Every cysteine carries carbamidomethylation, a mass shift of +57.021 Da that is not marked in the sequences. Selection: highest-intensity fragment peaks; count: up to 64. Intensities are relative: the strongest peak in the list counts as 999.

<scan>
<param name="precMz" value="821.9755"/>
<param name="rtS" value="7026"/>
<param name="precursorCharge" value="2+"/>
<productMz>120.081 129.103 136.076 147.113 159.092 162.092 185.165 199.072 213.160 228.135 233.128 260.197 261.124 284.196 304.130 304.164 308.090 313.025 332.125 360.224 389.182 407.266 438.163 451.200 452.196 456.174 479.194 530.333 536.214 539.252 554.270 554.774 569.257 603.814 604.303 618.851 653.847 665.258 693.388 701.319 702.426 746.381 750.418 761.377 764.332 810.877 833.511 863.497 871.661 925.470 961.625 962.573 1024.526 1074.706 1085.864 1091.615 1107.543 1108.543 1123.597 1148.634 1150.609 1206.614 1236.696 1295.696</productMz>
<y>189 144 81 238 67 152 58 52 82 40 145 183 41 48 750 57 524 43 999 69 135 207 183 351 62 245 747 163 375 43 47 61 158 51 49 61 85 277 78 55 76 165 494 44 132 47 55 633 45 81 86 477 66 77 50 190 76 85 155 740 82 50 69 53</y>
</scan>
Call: [-17.0265]-QQSEILKDVVIFLK 0.99
Mods: cyclisation to pyroglutamate on the N-terminus
Calculated monoisotopic mass: 1641.9342 Da
Precursor mass error: +1.4 ppm
Bonds covered: 11 of 13
Matched peaks: 456.174 = b4+, 147.113 = y1+, 407.266 = y3+, 120.081 = immonium F, 260.197 = y2+, 438.163 = b4-H2O+, 569.257 = b5+, 1123.597 = b10+, 129.103 = y1-H2O+, 961.625 = y8+, 925.470 = b8+, 1074.706 = y9+, 702.426 = y12++, 1236.696 = b11+, 1024.526 = b9+, 618.851 = b11++, 833.511 = y7+

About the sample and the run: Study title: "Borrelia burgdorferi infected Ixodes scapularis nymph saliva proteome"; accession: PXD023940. Proteins were subjected to digestion with trypsin. Spectra from Q Exactive.